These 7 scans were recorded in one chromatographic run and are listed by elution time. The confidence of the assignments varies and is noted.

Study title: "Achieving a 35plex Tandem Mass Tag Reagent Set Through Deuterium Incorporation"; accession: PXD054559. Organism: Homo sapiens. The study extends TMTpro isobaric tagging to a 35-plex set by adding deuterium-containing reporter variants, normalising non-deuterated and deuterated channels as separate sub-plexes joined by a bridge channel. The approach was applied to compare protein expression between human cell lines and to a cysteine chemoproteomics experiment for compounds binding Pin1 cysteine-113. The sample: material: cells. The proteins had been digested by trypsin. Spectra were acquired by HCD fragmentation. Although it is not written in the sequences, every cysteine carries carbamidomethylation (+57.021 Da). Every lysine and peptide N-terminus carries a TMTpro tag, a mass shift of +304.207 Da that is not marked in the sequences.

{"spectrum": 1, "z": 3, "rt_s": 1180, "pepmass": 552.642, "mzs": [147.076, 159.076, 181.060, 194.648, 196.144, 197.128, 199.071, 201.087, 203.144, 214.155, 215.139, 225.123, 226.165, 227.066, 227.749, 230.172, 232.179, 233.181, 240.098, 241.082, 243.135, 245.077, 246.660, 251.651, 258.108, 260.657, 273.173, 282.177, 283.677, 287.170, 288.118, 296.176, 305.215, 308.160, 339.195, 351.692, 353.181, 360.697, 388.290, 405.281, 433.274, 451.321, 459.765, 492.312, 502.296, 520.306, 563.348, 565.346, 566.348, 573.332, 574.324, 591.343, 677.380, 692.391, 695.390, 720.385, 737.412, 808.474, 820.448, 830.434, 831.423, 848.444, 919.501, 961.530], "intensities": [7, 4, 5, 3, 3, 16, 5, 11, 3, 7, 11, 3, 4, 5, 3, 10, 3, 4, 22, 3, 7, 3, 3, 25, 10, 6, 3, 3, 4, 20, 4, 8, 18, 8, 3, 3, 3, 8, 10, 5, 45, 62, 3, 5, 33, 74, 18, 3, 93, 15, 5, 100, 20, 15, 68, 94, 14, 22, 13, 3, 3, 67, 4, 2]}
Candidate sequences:
  QSAEQLEDK [very high]
Fragment assignments:
591.343 → b3
720.385 → b4
566.348 → y2
520.306 → b2
695.390 → y3
848.444 → b5
451.321 → y1
433.274 → b1
502.296 → b2-H2O
808.474 → y4
240.098 → EQ-H2O internal
677.380 → y3-H2O
563.348 → a3
305.215 → tag ion
692.391 → a4
573.332 → b3-H2O
820.448 → a5
201.087 → AE internal
215.139 → LE-CO internal
258.108 → EQ internal
243.135 → LE internal
227.066 → ED-H2O internal
405.281 → a1
492.312 → a2
288.118 → SAE internal
159.076 → SA internal
919.501 → y5-NH3
283.677 → y2^2
226.165 → y1^2
245.077 → ED internal
225.123 → LE-H2O internal
339.195 → y3-H2O^2
830.434 → b5-H2O
459.765 → y5-H2O^2
831.423 → b5-NH3
961.530 → b6

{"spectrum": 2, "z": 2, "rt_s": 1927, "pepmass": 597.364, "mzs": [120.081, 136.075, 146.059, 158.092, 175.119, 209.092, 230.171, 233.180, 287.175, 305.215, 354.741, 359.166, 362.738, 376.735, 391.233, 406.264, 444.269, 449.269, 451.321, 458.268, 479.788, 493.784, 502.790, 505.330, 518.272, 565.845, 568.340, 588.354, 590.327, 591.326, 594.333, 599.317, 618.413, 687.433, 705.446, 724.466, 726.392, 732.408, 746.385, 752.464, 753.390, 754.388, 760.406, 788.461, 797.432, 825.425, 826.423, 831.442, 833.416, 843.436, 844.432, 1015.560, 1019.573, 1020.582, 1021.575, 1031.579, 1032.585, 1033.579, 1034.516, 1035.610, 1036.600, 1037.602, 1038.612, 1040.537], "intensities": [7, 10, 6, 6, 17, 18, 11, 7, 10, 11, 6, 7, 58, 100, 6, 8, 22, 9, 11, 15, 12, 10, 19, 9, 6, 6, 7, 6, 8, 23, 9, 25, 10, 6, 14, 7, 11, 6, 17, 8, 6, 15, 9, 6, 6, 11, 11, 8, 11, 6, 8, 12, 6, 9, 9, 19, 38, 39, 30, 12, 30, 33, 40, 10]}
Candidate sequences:
  TVLSLNSR [high]
Fragment assignments:
175.119 → y1
705.446 → b4
305.215 → tag ion
618.413 → b3
505.330 → b2
406.264 → b1
359.166 → y3-NH3
788.461 → y7
687.433 → b4-H2O
158.092 → y1-NH3
588.354 → parent-H2O^2

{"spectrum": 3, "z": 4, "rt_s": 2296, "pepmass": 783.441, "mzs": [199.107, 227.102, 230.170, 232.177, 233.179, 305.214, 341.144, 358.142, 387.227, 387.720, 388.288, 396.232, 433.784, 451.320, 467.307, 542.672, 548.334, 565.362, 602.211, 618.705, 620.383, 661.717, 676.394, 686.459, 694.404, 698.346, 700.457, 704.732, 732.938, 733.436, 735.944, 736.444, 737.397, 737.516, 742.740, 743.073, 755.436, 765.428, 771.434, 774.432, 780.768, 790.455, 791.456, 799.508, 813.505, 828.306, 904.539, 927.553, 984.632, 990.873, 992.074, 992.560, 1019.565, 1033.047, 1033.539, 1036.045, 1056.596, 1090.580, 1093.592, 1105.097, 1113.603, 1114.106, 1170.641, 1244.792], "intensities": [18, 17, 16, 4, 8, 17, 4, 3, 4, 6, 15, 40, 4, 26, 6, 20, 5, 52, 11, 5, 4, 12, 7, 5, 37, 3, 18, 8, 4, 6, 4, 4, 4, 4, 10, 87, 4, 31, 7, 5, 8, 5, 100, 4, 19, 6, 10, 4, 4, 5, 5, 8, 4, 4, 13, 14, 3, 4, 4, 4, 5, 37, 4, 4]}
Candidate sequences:
  KETKPEPMEEDLPENK [very high]
Fragment assignments:
791.456 → y4
743.073 → b11^3
565.362 → y2
396.232 → y4^2
1114.106 → b11^2
694.404 → y3
451.320 → y1
542.672 → b6^3
813.505 → b6^2
700.457 → b4^2
199.107 → PE-CO internal
227.102 → PE internal
305.214 → tag ion
661.717 → b9^3
602.211 → PMEED internal
904.539 → y5
780.768 → b12^3
704.732 → b10^3
676.394 → y3-H2O
467.307 → b4^3
387.720 → y4-NH3^2
774.432 → y4-NH3
618.705 → b8^3
992.074 → b9^2
548.334 → y2-NH3
1170.641 → b12^2
387.227 → y4-H2O^2
433.784 → b2^2
1019.565 → y6
737.516 → b1
341.144 → PEN internal
927.553 → b8^2
1105.097 → b11-H2O^2
358.142 → EPM internal
1056.596 → b10^2

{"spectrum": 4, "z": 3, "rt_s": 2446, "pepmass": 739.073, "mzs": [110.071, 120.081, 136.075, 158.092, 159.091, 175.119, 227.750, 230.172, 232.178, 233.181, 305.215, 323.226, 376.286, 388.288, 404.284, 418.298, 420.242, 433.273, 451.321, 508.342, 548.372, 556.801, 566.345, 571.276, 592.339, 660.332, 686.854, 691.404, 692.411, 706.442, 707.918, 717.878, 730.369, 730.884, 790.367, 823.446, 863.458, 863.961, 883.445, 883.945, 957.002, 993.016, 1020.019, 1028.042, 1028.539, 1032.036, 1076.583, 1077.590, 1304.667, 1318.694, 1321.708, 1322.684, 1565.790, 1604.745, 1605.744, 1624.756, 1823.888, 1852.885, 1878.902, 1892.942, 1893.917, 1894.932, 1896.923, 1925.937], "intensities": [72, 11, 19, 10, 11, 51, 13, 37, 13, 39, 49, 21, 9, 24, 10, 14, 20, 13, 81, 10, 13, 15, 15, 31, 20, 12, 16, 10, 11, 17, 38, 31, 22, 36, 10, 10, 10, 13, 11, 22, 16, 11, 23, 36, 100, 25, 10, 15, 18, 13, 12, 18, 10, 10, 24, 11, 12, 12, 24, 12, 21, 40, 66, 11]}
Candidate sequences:
  WTVYREPGVEQDK [high]
Fragment assignments:
451.321 → y1
305.215 → tag ion
592.339 → b2
136.075 → Imm-Y
566.345 → y2
159.091 → Imm-W
823.446 → y4
691.404 → b3
1076.583 → y7

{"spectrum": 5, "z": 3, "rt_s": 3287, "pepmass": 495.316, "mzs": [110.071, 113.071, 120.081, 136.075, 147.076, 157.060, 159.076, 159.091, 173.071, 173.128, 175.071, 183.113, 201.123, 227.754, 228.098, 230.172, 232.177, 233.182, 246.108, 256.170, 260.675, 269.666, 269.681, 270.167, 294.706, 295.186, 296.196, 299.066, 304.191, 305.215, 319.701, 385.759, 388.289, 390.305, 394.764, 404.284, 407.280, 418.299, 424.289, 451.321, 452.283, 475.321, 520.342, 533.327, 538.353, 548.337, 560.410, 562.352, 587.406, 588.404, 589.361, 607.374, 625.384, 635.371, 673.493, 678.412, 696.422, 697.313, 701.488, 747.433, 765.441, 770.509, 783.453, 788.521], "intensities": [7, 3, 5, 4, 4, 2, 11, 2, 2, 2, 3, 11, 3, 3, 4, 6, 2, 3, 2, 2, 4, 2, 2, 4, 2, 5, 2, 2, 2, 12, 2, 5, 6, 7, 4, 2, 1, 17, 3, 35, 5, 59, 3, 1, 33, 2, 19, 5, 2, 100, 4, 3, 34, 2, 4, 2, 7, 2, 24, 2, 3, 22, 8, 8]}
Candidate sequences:
  IGLLSASSK [very high]
Fragment assignments:
588.404 → b3
475.321 → b2
451.321 → y1
625.384 → y3
538.353 → y2
701.488 → b4
770.509 → b5-H2O
560.410 → a3
418.299 → b1
305.215 → tag ion
159.076 → SA internal
183.113 → LS-H2O internal
788.521 → b5
783.453 → y5
696.422 → y4
390.305 → a1
147.076 → SS-CO internal
228.098 → SAS-H2O internal
673.493 → a4
260.675 → y2-H2O^2
201.123 → LS internal
175.071 → SS internal
520.342 → y2-H2O
607.374 → y3-H2O
765.441 → y5-H2O
678.412 → y4-H2O
157.060 → SS-H2O internal
304.191 → y3-H2O^2
269.681 → y2^2
246.108 → SAS internal
173.128 → LS-CO internal

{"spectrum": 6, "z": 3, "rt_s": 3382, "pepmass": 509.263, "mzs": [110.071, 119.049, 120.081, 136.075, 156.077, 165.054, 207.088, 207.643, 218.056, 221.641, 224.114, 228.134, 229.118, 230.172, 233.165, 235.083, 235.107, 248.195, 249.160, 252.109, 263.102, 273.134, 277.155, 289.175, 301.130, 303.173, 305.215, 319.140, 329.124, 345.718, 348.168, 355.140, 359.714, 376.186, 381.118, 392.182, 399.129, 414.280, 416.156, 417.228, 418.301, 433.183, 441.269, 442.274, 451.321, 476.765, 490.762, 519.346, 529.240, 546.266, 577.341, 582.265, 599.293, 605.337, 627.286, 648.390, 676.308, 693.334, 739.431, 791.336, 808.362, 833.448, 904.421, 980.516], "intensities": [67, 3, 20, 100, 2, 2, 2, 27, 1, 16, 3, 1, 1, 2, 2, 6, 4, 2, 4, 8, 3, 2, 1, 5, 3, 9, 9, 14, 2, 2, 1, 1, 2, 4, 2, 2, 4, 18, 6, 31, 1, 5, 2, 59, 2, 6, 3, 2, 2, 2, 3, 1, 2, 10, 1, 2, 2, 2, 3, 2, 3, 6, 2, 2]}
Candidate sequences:
  HYIQTM(+15.99)QER [moderate]
Fragment assignments:
136.075 → Imm-Y
110.071 → Imm-H
442.274 → b1
414.280 → a1
221.641 → b1^2
605.337 → b2
303.173 → b2^2
305.215 → tag ion
249.160 → YI-CO internal
577.341 → a2
808.362 → y6
791.336 → y6-NH3
359.714 → b3^2
904.421 → y7-NH3
277.155 → YI internal

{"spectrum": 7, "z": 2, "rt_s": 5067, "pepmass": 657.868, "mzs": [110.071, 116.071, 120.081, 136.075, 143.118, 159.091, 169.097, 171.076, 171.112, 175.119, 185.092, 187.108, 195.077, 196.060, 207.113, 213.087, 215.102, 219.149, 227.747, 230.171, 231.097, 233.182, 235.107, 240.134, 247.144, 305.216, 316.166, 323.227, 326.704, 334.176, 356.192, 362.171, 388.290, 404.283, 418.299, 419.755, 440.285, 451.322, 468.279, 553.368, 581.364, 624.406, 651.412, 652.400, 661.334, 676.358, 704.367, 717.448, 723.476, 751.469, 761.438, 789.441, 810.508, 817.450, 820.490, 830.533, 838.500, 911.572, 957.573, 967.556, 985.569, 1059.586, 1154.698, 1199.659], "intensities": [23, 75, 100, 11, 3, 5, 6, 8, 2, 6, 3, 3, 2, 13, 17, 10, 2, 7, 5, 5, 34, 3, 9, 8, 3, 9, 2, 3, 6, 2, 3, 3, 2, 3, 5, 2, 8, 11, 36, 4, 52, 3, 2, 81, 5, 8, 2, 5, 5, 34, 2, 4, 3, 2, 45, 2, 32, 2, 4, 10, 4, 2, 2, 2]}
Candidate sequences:
  YIAVSFVDP [very high]
Fragment assignments:
120.081 → Imm-F
652.400 → b3
116.071 → y1
581.364 → b2
820.490 → b5-H2O
468.279 → b1
231.097 → y2
751.469 → b4
838.500 → b5
207.113 → SF-CO internal
136.075 → Imm-Y
967.556 → b6-H2O
213.087 → y2-H2O
235.107 → SF internal
305.216 → tag ion
440.285 → a1
219.149 → FV-CO internal
169.097 → VS-H2O internal
723.476 → a4
553.368 → a2
985.569 → b6
957.573 → a6
143.118 → AV-CO internal
362.171 → FVD internal
247.144 → FV internal
624.406 → a3
187.108 → VS internal
810.508 → a5
1199.659 → b8
215.102 → VD internal
316.166 → VSF-H2O internal
171.112 → AV internal
334.176 → VSF internal